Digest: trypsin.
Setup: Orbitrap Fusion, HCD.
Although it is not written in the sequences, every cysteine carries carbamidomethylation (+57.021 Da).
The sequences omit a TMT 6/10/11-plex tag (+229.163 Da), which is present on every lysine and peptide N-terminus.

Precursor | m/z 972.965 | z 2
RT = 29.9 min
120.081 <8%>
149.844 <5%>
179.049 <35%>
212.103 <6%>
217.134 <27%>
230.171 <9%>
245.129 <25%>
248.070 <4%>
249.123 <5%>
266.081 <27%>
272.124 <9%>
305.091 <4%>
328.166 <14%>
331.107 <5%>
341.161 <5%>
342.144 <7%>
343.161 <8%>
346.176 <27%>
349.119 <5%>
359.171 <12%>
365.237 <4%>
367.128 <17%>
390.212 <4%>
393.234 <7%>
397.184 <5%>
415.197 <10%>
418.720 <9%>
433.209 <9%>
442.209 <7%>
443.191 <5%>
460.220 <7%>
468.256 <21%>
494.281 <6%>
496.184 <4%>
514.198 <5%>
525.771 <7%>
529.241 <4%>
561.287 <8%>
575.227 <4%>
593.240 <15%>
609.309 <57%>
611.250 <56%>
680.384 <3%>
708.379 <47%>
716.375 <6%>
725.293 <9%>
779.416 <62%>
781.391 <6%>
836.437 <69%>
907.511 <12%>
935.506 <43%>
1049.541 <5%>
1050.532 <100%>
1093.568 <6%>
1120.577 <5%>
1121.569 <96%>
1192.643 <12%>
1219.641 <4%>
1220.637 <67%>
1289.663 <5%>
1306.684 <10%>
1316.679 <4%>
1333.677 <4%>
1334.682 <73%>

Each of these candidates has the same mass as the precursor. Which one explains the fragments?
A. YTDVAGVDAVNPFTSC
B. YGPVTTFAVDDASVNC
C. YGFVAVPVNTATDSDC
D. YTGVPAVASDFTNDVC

YTDVAGVDAVNPFTSC (A). The counts of b and y ions that match are 17 for A, 2 for B, 2 for C and 3 for D.

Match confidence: confident
Matched peaks: 120.081 is F immonium | 179.049 is y1 | 212.103 is int. NP | 217.134 is int. PF-28 | 230.171 is tag ion | 245.129 is int. PF | 248.070 is y2-18 | 249.123 is int. FT | 266.081 is y2 | 272.124 is int. GVD | 328.166 is int. PFT-18 | 343.161 is int. DVAG | 346.176 is int. PFT | 349.119 is y3-18 | 359.171 is int. NPF | 365.237 is a1 | 367.128 is y3 | 393.234 is b1 | 433.209 is int. PFTS | 460.220 is int. NPFT | 494.281 is b2 | 496.184 is y4-18 | 514.198 is y4 | 593.240 is y5-18 | 609.309 is b3 | 611.250 is y5 | 680.384 is a4 | 708.379 is b4 | 725.293 is y6 | 779.416 is b5 | 836.437 is b6 | 907.511 is a7 | 935.506 is b7 | 1050.532 is b8 | 1093.568 is a9 | 1121.569 is b9 | 1192.643 is a10 | 1220.637 is b10 | 1306.684 is a11 | 1316.679 is b11-18 | 1334.682 is b11